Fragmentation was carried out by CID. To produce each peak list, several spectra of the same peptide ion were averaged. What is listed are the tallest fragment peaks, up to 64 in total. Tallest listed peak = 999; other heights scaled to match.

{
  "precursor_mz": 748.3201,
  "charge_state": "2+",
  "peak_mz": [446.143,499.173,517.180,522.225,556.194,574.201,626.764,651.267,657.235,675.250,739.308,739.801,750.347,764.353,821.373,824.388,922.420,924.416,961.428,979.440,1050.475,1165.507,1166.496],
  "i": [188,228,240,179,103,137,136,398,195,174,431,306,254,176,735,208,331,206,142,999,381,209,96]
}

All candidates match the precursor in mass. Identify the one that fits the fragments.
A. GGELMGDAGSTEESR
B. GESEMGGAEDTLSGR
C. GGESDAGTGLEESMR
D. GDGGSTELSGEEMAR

C, peptide GGESDAGTGLEESMR. Totals of matched b and y ions: 1 for A, 0 for B, 13 for C and 0 for D.

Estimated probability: 0.99
Interpreted peaks:
ion	m/z
b5+	446.143
b6-H2O+	499.173
b6+	517.180
y4+	522.225
b7-H2O+	556.194
b7+	574.201
y12++	626.764
y5+	651.267
b8-H2O+	657.235
b8+	675.250
precursor-H2O++	739.308
precursor-NH3++	739.801
y6+	764.353
y7+	821.373
y8+	922.420
y9-H2O+	961.428
y9+	979.440
y10+	1050.475
y11+	1165.507
y11+ 13C	1166.496